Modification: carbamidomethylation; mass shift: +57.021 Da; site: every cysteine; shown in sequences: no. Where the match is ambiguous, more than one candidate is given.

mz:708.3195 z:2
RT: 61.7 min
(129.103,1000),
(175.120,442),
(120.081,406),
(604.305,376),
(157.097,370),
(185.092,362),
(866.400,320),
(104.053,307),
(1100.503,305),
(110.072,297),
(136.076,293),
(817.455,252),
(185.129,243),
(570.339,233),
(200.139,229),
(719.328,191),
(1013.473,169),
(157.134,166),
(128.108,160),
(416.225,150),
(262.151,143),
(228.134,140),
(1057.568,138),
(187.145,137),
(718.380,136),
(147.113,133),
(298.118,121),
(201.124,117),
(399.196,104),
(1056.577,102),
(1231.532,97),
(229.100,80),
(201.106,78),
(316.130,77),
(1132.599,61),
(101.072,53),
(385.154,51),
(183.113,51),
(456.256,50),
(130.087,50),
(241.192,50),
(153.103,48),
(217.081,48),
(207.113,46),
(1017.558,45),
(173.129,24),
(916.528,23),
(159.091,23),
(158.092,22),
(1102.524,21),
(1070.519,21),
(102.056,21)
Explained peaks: y1 +R 175.120, y4 +PSG 416.225, y6 +ST 604.305, y7 +D 719.328, y8 +F 866.400, y9 +F 1013.473, y10 +S 1100.503, y11 +M 1231.532, b2 +SP 185.092, b3 +M 316.130, y1-17 158.092, y4-17 399.196, b3-18 298.118, b4-18 385.154, a2 157.097, int PM-28 201.106, int PM 229.100, Imm-M 104.053, Imm-F 120.081
Matches:
- SPMSFFDSTPSGR [secure, 99%]
Theoretical neutral mass: 1414.6187 Da | Explained intensity: 47% | Backbone bonds with an ion: 8 of 12

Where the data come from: This one is from Arabidopsis thaliana. Peptides were generated by digestion with trypsin. Instrument of acquisition: Q Exactive.